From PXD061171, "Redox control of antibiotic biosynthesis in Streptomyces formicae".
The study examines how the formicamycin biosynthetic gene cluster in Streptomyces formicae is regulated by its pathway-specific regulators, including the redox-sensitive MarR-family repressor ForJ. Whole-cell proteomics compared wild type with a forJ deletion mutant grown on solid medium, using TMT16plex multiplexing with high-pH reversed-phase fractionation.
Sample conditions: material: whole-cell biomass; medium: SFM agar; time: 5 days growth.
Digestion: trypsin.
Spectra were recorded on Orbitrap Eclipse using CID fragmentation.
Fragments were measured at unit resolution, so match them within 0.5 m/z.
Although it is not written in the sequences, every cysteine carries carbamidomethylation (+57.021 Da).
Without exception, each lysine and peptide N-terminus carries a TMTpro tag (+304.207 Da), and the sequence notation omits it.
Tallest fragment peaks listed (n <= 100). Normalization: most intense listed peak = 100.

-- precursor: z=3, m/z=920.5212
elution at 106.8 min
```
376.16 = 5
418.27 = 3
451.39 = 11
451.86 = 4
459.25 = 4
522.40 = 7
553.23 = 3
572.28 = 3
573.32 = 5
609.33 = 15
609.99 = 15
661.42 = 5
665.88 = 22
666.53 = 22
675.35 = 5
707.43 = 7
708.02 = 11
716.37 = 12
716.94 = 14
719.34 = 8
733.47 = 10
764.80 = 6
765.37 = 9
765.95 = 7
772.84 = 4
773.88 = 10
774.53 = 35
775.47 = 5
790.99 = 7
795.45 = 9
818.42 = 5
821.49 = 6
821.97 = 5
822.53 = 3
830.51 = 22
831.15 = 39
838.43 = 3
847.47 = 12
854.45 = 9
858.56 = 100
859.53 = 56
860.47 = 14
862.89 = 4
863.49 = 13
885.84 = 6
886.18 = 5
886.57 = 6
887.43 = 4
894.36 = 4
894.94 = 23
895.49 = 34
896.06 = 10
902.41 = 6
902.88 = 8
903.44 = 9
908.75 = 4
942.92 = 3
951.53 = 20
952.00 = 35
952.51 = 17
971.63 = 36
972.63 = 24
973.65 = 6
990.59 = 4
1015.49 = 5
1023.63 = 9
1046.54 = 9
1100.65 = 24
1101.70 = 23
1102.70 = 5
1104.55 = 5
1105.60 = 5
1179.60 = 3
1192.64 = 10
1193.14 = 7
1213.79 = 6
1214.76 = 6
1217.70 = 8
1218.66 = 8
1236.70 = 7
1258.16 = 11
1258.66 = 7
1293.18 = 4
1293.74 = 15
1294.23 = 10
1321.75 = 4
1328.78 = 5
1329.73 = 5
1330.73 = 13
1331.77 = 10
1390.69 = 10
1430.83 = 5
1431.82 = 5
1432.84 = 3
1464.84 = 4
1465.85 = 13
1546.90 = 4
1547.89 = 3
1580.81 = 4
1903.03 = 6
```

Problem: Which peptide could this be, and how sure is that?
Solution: LQEVGASDLLTDIELPTSTLLAR
Probability correct: 0.99
Alternative assignments: n/a

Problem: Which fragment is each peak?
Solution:
y5: 573.32
y8: 858.56
y9: 971.63
y10: 1100.65
y11: 1213.79
y12: 1328.78
b1: 418.27
b3: 675.35
b4: 774.53
b8: 1104.55
b9: 1217.70
b9++: 609.33
b10: 1330.73
b10++: 665.88
b11: 1431.82
b11++: 716.37
b12: 1546.90
b12++: 773.88
b13++: 830.51
b14++: 894.94
b15++: 952.00
b21++: 1258.16
b22++: 1293.18
b13-H2O++: 821.49
b20-H2O++ or b20-NH3++: 1192.64
b4 M+1: 775.47
y8 M+1: 859.53
y9 M+1: 972.63
y12 M+1: 1329.73
b10 M+1: 1331.77
b11 M+1: 1432.84
b12 M+1: 1547.89